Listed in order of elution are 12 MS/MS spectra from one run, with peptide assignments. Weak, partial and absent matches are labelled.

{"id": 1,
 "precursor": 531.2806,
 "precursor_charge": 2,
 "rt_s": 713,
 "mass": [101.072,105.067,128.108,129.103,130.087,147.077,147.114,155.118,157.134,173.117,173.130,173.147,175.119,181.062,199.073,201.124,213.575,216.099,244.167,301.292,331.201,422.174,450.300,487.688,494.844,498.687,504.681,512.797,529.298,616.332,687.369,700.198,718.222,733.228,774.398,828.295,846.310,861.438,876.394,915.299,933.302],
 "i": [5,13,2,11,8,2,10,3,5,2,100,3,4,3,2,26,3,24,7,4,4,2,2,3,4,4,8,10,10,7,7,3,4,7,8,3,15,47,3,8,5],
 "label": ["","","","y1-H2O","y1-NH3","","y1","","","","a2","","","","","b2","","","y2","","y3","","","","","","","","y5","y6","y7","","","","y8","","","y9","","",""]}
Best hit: TVSSASPTSPK
Probability correct: 99%
Could also be: none close
Modified residues: none | Precursor error: +6.2 ppm | Explained intensity: 61% | Cleavages seen: 8 of 10 | Residues the ladder does not order: T1-V2, P7-T8

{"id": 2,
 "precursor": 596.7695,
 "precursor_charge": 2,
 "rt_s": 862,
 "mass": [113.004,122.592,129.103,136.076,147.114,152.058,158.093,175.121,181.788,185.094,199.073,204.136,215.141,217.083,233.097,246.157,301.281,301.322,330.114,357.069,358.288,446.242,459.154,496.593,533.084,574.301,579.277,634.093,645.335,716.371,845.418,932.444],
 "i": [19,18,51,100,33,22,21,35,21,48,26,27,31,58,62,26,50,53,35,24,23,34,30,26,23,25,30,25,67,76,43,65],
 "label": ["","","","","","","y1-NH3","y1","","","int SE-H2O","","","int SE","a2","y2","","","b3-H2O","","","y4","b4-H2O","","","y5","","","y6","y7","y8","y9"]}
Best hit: EMSEAAQAQ[Deamidated]AR
Probability correct: 95%
Could also be: none close
Modified residues: deamidation on Q9 | Precursor error: +4.6 ppm | Explained intensity: 49% | Cleavages seen: 8 of 10 | Residues the ladder does not order: E1-M2, A8-Q9

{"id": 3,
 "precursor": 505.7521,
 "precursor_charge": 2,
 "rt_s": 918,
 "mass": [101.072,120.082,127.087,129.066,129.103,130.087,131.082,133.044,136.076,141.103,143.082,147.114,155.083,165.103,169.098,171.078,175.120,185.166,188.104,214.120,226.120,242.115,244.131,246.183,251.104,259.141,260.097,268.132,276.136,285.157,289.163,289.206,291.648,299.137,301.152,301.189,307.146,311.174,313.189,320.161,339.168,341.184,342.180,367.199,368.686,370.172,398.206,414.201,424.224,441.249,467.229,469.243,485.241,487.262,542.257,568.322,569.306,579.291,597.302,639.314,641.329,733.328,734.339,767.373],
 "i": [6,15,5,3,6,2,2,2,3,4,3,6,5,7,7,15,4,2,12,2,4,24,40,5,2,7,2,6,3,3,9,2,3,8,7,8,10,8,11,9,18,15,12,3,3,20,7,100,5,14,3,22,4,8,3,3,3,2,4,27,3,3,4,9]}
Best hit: unidentified

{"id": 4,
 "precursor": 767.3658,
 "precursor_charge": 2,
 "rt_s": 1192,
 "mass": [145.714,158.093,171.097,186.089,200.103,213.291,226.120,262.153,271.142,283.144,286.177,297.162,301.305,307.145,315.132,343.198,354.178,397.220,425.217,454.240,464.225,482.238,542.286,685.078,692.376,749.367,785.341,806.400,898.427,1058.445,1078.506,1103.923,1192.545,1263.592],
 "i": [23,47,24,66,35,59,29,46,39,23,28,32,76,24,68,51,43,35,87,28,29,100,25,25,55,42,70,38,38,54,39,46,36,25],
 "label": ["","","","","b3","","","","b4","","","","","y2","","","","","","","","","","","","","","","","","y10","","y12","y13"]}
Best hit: AGAAAGGP[Oxidation]GVSGVC[Carbamidomethyl]VC[Carbamidomethyl]K
Probability correct: 35%
Could also be: none close

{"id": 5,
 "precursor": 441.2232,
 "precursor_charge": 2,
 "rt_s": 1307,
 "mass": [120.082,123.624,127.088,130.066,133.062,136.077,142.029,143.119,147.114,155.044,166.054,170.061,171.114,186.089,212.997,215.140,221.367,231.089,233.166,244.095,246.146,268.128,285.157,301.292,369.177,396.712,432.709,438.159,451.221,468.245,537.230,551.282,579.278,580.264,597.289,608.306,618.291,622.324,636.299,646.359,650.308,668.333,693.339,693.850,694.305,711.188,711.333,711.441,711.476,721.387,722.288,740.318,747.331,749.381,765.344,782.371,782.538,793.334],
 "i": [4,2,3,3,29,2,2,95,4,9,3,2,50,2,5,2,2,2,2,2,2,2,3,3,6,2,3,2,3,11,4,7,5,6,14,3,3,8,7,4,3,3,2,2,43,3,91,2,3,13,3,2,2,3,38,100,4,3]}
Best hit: unknown

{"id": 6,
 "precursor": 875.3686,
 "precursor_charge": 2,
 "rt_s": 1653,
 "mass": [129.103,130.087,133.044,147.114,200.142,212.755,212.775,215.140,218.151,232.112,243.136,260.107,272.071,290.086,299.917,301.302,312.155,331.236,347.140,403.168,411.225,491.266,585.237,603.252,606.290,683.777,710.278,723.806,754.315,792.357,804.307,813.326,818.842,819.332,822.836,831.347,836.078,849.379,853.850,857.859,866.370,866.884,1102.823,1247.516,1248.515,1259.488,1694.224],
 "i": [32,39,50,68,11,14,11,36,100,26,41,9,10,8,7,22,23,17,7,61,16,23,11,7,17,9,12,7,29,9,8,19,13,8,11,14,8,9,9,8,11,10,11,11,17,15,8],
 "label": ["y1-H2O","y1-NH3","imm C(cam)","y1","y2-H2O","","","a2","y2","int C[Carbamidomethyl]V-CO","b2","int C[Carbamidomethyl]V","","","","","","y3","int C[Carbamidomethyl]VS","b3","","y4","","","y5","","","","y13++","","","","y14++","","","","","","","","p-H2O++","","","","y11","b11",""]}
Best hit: IEC[Carbamidomethyl]VSAETTEDC[Carbamidomethyl]IAK, carrying an aluminium ion in place of three protons (+23.958 Da) at an undetermined site
Probability correct: 90%
Could also be: none close

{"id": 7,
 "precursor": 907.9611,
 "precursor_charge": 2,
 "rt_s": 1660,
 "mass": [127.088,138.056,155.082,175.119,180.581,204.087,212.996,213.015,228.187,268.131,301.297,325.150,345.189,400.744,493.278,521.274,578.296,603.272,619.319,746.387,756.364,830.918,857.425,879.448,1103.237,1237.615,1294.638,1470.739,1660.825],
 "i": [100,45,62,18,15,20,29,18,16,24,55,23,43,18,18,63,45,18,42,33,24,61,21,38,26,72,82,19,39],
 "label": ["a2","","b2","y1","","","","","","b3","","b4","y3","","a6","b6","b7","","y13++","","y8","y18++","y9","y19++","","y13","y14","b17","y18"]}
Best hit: GPP[Oxidation]GPVGPP[Oxidation]GLTGPAGEP[Oxidation]GR
Probability correct: 70%
Could also be: none close

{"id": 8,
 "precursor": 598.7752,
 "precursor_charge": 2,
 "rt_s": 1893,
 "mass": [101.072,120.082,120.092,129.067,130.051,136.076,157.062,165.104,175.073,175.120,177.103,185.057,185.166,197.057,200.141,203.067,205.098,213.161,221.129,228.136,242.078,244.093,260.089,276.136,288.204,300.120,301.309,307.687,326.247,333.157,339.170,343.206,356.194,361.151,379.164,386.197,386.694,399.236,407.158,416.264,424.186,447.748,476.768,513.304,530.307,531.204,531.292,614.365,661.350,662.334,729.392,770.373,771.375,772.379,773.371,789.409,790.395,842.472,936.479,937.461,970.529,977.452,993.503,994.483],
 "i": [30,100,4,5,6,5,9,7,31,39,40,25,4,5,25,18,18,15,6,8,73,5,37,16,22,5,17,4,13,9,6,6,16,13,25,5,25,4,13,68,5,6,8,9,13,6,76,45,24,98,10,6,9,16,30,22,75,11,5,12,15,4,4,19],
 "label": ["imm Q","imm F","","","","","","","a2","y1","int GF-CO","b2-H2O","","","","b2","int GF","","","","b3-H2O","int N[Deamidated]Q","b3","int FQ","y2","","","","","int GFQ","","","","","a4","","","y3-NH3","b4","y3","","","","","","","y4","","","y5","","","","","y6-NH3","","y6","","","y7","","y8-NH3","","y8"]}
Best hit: DSGFQMN[Deamidated]QLR
Probability correct: 98%
Could also be: none close
Modified residues: deamidation on N7 | Precursor error: +5.6 ppm | Explained intensity: 68% | Cleavages seen: 8 of 9 | Residues the ladder does not order: D1-S2

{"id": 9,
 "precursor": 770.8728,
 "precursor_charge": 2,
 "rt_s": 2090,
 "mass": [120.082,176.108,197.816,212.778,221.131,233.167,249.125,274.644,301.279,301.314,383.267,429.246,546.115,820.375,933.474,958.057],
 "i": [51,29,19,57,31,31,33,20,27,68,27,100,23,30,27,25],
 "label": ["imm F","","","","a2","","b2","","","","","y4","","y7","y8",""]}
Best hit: FTGSSQLEFDPNAK
Probability correct: 90%
Could also be: none close
Modified residues: none | Precursor error: +6.8 ppm | Explained intensity: 45% | Cleavages seen: 4 of 13 | Residues the ladder does not order: F1-T2, G3-Q6, E8-D10, P11-K14

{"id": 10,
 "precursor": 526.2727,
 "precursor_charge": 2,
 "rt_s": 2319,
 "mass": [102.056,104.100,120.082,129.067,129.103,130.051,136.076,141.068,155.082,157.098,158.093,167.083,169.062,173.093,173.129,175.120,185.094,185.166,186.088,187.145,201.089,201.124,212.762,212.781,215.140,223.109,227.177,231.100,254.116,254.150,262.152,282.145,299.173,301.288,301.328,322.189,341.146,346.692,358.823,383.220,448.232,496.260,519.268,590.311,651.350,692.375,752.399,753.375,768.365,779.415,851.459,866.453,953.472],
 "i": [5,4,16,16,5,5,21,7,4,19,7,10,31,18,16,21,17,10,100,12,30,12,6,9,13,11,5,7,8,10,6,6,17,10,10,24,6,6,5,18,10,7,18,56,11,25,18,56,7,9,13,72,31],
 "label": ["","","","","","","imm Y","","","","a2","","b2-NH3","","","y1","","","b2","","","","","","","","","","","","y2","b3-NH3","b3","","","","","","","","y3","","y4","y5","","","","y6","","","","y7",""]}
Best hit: GQLYAAWSR
Probability correct: 99%
Could also be: none close
Modified residues: none | Precursor error: +5.9 ppm | Explained intensity: 47% | Cleavages seen: 7 of 8 | Residues the ladder does not order: G1-Q2

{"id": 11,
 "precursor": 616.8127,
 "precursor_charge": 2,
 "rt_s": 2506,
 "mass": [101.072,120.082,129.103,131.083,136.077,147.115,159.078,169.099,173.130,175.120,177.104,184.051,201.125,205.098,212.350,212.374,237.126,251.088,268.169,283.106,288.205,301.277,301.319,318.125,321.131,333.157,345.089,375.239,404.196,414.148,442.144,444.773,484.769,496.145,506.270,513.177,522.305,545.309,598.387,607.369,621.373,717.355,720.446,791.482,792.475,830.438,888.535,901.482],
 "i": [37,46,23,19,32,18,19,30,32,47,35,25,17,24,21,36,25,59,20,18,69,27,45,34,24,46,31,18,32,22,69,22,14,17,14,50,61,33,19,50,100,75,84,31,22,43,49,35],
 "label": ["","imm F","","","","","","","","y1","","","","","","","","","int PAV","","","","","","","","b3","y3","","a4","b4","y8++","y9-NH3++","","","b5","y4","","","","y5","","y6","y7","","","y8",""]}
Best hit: C[Carbamidomethyl]SN[Ammonia-loss]PAVVFVTR
Probability correct: 75%
Could also be: none close

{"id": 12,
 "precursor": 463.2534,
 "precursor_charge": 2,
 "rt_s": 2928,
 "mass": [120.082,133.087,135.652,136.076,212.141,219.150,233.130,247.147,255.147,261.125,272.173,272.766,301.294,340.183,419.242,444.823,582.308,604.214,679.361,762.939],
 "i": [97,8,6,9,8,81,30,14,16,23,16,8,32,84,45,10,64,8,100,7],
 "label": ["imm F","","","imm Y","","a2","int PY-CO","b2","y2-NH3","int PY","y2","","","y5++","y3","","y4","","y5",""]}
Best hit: VFPYFPR
Probability correct: 98%
Could also be: none close
Modified residues: none | Precursor error: +7.0 ppm | Explained intensity: 87% | Cleavages seen: 4 of 6 | Residues the ladder does not order: V1-F2, P6-R7

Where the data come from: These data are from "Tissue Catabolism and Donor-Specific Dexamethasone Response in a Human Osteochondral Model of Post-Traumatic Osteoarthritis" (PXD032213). Taxonomy: Homo sapiens. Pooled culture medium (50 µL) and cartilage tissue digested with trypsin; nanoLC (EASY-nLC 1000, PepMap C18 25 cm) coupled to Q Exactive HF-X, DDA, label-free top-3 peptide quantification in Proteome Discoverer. The protein sample was treated with trypsin for digestion. MS instrument: Q Exactive HF-X | fragmentation: HCD.